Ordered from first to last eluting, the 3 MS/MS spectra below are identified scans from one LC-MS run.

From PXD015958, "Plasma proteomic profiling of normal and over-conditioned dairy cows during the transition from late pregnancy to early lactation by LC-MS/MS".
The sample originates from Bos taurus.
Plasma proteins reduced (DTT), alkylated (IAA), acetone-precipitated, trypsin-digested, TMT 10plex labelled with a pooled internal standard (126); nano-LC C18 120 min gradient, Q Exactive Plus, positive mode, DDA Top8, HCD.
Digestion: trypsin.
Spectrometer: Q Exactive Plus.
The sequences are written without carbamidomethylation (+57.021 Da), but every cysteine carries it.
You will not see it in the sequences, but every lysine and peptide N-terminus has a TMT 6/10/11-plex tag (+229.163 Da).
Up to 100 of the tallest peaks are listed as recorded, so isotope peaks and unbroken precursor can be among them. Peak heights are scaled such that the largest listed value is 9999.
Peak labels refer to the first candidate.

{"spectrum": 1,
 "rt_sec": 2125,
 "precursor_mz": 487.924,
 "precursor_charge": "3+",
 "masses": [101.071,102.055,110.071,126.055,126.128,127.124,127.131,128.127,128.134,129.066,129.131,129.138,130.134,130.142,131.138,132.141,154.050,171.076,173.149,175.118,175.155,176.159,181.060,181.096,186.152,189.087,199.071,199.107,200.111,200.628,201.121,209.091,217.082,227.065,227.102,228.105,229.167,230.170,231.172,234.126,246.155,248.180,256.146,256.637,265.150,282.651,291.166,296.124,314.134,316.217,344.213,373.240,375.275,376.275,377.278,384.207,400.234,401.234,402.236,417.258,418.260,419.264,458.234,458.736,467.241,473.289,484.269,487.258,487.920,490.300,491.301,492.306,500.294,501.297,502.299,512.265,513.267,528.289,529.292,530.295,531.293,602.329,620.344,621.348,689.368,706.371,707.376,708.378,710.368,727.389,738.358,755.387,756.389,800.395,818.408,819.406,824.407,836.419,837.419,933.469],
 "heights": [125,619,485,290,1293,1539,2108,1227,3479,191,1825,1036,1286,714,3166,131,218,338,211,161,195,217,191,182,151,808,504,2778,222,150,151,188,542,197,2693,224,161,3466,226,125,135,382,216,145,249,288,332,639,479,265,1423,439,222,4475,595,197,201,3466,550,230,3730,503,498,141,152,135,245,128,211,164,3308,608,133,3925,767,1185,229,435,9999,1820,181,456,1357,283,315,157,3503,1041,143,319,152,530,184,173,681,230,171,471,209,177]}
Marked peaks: 376.275 y1 +K; 491.301 y2 +D; 246.155 y2++; 620.344 y3 +E; 707.376 y4 +S; 836.419 y5 +E; 933.469 y6 +P; 467.241 y6++; 344.213 b1 +N; 401.234 b2 +G; 529.292 b3 +Q; 755.387 b5 +PE; 473.289 y2-H2O; 602.329 y3-H2O; 689.368 y4-H2O; 818.408 y5-H2O; 458.234 y6-H2O++; 384.207 b2-NH3; 512.265 b3-NH3; 738.358 b5-NH3; 824.407 b6-H2O; 316.217 a1; 373.240 a2; 501.297 a3; 727.389 a5; 487.920 precursor+++; 189.087 int(ES-CO); 199.071 int(ES-H2O); 199.107 int(PE-CO); 209.091 int(PE-H2O); 217.082 int(ES); 227.102 int(PE); 296.124 int(PES-H2O); 314.134 int(PES); 101.071 immonium Q; 102.055 immonium E; 230.170 whole tag; 126.128 tag reporter; 127.124 tag reporter; 127.131 tag reporter; 128.127 tag reporter; 128.134 tag reporter; 129.131 tag reporter; 129.138 tag reporter; 130.134 tag reporter; 130.142 tag reporter; 131.138 tag reporter; 132.141 tag reporter isotope; 200.111 int(PE-CO) isotope; 228.105 int(PE) isotope; 231.172 whole tag isotope; 377.278 y1 isotope; 402.236 b2 isotope; 458.736 y6-H2O++ isotope; 492.306 y2 isotope; 502.299 a3 isotope; 513.267 b3-NH3 isotope; 530.295 b3 isotope; 621.348 y3 isotope; 708.378 y4 isotope; 756.389 b5 isotope; 819.406 y5-H2O isotope; 837.419 y5 isotope
Peptide matches:
1. NGQPESEDK (secure, 99%)
Order not shown by the fragments: none

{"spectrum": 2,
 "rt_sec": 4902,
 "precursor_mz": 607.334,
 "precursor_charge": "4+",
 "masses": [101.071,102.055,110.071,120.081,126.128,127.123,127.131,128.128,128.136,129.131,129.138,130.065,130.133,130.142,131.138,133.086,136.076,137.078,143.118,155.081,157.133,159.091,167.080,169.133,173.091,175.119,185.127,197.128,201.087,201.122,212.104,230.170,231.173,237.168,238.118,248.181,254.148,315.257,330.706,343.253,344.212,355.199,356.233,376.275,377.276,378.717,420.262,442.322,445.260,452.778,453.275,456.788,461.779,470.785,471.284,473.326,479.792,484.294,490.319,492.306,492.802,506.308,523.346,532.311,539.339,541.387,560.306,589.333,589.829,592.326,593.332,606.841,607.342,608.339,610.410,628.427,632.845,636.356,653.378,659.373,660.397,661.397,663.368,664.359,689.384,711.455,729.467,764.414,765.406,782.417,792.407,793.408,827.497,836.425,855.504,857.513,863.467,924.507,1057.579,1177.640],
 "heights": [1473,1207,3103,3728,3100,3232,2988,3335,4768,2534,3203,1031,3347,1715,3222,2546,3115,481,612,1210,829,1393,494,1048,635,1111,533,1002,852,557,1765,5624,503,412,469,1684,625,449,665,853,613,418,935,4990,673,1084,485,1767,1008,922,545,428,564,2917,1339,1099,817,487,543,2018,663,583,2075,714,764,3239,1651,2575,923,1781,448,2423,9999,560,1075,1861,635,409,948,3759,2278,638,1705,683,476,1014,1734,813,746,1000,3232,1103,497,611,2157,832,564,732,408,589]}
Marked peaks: 376.275 y1 +K; 523.346 y2 +F; 660.397 y3 +H; 330.706 y3++; 924.507 y5 +TY; 1177.640 y8 +PGV; 589.333 y8++; 632.845 y9++ +S; 689.384 y10++ +L; 344.212 b1 +N; 445.260 b2 +T; 592.326 b3 +F; 663.368 b4 +A; 792.407 b5 +E; 506.308 y2-NH3; 764.414 a5; 254.148 int(PGV); 355.199 int(GLSP); 102.055 immonium E; 110.071 immonium H; 120.081 immonium F; 136.076 immonium Y; 230.170 whole tag; 126.128 tag reporter; 127.123 tag reporter; 127.131 tag reporter; 128.128 tag reporter; 128.136 tag reporter; 129.131 tag reporter; 129.138 tag reporter; 130.133 tag reporter; 130.142 tag reporter; 131.138 tag reporter; 137.078 immonium Y isotope; 231.173 whole tag isotope; 377.276 y1 isotope; 593.332 b3 isotope; 661.397 y3 isotope; 793.408 b5 isotope
Peptide matches:
1. NTFAEVTGLSPGVTYHFK (secure, 99%)
Order not shown by the fragments: V6-G8, P11-V13, T14-Y15

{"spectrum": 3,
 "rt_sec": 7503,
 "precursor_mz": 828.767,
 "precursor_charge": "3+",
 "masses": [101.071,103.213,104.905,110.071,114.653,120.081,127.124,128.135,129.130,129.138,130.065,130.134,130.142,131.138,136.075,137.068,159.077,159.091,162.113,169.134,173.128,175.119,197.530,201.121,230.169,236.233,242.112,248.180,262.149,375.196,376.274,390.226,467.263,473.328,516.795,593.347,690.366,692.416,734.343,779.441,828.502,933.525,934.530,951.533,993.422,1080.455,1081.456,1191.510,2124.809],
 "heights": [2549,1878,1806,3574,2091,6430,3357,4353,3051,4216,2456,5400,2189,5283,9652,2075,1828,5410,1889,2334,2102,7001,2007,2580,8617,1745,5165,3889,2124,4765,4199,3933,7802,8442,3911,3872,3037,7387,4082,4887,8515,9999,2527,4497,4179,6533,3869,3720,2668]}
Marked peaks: 175.119 y1 +R; 375.196 y3 +AE; 734.343 y6 +MVE; 993.422 y9 +GSD; 1080.455 y10 +S; 593.347 b3 +SIY; 692.416 b4 +V; 779.441 b5 +S; 951.533 b7 +AT; 1191.510 y11-NH3; 933.525 b7-H2O; 159.077 int(SA); 173.128 int(TV-CO); 201.121 int(TV); 101.071 immonium Q; 136.075 immonium Y; 230.169 whole tag; 127.124 tag reporter; 128.135 tag reporter; 129.130 tag reporter; 129.138 tag reporter; 130.134 tag reporter; 130.142 tag reporter; 131.138 tag reporter; 934.530 b7-H2O isotope; 1081.456 y10 isotope
Peptide matches:
1. SIYVSATVILQSGSDMVEAER (probable, 90%)
Order not shown by the fragments: S1-Y3, A6-T7, V8-Q11, G13-D15, M16-E18, A19-E20